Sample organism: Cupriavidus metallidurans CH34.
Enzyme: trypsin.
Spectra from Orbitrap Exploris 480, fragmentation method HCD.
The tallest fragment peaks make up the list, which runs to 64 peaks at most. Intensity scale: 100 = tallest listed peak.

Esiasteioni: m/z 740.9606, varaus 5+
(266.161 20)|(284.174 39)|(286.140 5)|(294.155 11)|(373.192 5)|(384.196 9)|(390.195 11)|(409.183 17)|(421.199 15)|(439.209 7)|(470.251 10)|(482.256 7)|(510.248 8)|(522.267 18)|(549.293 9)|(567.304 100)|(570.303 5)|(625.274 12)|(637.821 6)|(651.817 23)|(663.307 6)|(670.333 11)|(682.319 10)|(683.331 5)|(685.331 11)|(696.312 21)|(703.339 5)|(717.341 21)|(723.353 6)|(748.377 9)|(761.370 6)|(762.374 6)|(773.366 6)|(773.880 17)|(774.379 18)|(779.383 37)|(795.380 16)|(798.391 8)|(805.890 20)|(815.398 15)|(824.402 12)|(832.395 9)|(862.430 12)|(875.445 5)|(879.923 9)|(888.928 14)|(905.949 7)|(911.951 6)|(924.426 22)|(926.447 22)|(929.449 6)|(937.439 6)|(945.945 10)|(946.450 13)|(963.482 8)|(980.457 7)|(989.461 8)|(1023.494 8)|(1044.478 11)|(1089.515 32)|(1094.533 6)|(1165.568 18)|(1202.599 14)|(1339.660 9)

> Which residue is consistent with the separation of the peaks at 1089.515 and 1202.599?
The gap comes to 113.084. The residue that fits is leucine or isoleucine (L/I), residue mass 113.084.

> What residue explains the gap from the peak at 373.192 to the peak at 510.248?
Observed difference: 137.056. Matching residue: histidine (H). Residue mass: 137.059.

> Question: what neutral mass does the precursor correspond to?
3699.767 Da, obtained as 5 × (m/z − 1.00728).

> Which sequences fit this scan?
IMQHDAVEVAAHMLTENSLDGVHIYFPDPWHK
Reliability: 99%
Other contenders: none

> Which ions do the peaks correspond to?
y4: 567.304
y2: 284.174
y6: 779.383
y8: 1089.515
b12^2: 651.817
b8: 924.426
y7: 926.447
b13^2: 717.341
b6: 696.312
y13^2: 805.890
y2-18: 266.161
b14^2+i: 774.379
b11: 1165.568
internal DGVH: 409.183
b14^2: 773.880
b7: 795.380
b15-18^2: 815.398
internal PWH: 421.199
y9: 1202.599
b16^2: 888.928
b17^2+i: 946.450
b5: 625.274
y14^2: 862.430
b15^2: 824.402
y6^2: 390.195
y17^3: 685.331
internal GVH: 294.155
y10^2: 670.333
b17^2: 945.945
y3: 470.251
y4-18: 549.293
b16-18^2: 879.923
y10: 1339.660
y12^2: 748.377
b4: 510.248
b18^2: 989.461
b9: 1023.494
a4: 482.256
b18-18^2: 980.457
y15^2: 905.949
b10: 1094.533
b17-17^2: 937.439
y6-18: 761.370
b3: 373.192
internal DAV: 286.140

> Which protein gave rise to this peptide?
tRNA (guanine-N(7)-)-methyltransferase (trmB, Q1LJU9), residues 140 to 171.

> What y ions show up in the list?
y2, y3, y4, y6, y7, y8, y9, y10, y12, y13, y14, y15 and y17.